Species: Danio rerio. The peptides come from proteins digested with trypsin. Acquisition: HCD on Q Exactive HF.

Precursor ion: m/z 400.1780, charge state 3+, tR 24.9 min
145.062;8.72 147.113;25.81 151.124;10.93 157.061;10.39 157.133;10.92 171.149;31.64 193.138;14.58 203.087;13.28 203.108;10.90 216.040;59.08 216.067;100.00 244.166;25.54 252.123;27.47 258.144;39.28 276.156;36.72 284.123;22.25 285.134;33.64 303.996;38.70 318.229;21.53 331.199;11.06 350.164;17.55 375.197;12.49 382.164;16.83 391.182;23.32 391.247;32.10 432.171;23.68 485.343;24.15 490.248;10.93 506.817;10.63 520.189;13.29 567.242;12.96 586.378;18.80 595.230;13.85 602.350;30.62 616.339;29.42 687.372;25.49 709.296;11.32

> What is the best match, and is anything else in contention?
FHM[+15.9949]YNVDEK
Reliability: very high

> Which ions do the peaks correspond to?
y1+ 147.11
y2-H2O+ 258.14
y2+ 276.16
b2+ 285.13
y3+ 391.18
b3+ 432.17
y4+ 490.25
a4+ 567.24
b4+ 595.23

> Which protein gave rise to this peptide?
G protein-coupled receptor kinase (grk1b, Q49HN0), residues 277 to 285.

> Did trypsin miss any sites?
None.